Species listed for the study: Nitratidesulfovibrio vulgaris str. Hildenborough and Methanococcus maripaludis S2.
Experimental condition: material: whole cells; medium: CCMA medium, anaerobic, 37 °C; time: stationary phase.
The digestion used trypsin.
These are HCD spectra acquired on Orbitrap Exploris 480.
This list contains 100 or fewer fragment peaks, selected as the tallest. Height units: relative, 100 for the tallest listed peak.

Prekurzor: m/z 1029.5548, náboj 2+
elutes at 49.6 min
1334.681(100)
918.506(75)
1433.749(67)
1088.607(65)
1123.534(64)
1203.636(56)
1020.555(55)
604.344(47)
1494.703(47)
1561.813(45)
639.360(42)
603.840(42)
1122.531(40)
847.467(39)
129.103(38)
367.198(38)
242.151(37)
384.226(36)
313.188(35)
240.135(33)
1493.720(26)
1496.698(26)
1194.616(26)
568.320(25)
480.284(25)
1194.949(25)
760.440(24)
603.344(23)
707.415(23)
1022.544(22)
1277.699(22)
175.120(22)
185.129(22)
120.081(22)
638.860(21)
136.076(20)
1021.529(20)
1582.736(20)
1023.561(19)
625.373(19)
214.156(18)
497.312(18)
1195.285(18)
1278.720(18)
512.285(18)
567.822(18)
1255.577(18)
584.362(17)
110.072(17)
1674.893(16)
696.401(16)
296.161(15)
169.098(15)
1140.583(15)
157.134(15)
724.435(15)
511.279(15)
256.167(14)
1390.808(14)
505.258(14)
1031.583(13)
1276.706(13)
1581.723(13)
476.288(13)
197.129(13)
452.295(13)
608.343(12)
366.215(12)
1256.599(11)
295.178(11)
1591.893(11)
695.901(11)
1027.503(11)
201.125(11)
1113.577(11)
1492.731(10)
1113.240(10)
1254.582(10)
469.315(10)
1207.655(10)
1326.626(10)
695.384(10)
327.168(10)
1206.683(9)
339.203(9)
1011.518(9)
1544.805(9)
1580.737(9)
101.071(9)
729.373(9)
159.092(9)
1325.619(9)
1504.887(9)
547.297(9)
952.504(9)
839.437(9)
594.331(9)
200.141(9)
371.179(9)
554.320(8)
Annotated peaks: y1 175.120, y4 476.288, y5 604.344, y7 760.440, y8 847.467, y9 918.506, y10 1031.583, y11 1088.607, y12 1203.636, y13 1334.681, y14 1433.749, y15 1561.813, y16 1674.893, b2 242.151, b3 313.188, b4 384.226, b5 497.312, b6 625.373, b7 724.435, b3-H2O 295.178, b3-NH3 296.161, b4-H2O 366.215, b4-NH3 367.198, b5-NH3 480.284, b6-NH3 608.343, b7-NH3 707.415, b9-H2O 952.504, b12-NH3 1194.616, a1 101.071, a2 214.156, a5 469.315, prec-H2O(2+) 1020.555, internal-LA-CO 157.134, internal-LA 185.129, internal-LS 201.125, internal-LAA 256.167
Leading candidate: QLAALQVMDGIASGVQTLSR
Confidence in the match: 99%
Modified residues: none | Precursor error: +0.5 ppm | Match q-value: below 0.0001 | Protein match: histidine kinase (DVU_0258, Q72FF6) | Residues: 151-170 | Observed mass: 2057.095 Da